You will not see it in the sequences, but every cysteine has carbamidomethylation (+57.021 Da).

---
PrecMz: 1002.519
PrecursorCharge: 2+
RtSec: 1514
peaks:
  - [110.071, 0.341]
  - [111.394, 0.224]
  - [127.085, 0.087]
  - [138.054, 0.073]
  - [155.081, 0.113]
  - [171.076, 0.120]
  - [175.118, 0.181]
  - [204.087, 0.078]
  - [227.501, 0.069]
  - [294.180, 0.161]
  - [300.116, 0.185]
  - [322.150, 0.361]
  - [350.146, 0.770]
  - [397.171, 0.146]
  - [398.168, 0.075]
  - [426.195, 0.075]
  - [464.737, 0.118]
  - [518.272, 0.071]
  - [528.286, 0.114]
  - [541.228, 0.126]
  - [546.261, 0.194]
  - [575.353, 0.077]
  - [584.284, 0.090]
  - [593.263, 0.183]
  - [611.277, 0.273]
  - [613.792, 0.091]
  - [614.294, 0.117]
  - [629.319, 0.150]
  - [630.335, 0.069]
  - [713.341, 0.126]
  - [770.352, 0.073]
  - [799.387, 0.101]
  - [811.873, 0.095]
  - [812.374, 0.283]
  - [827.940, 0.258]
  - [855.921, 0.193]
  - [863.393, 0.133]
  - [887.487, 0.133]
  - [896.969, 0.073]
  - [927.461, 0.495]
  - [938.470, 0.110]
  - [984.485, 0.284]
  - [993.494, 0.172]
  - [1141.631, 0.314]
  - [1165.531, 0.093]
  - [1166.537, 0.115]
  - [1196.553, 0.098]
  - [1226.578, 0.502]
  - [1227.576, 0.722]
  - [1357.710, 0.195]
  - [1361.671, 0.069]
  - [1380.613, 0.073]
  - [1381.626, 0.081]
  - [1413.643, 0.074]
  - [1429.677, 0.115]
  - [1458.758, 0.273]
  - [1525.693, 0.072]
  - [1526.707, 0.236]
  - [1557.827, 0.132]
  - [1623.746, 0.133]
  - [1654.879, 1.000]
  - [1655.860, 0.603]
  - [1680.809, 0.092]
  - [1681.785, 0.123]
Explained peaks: 294.180: y2 +FK | 575.353: y5 +PAI | 1141.631: y10 | 1357.710: y12 +SE | 1458.758: y13 +T | 1557.827: y14 +V | 1654.879: y15 +P | 827.940: y15²⁺ | 350.146: b3 +[Delta:H(2)C(2)]-EGH | 546.261: b5 +PV | 863.393: b8 +TSE | 1429.677: b13 | 1526.707: b14 +P | 799.387: b15²⁺ +A | 855.921: b16²⁺ +I | 322.150: a3 | 518.272: a5 | 993.494: precursor-H2O²⁺ | 110.071: immonium H
Peptide: [Delta:H(2)C(2)]-EGHPVTSEPSRPEPAIFK
Posterior probability: 75%
Not ruled out: something else (25%)
Neutral mass: 2003.023 Da

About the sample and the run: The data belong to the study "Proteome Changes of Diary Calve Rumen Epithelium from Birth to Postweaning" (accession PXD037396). Sample: Bos taurus. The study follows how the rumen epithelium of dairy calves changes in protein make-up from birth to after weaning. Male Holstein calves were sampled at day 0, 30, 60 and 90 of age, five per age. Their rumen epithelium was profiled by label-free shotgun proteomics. Proteolysis: trypsin. Fragmentation by HCD; spectra measured on Q Exactive HF.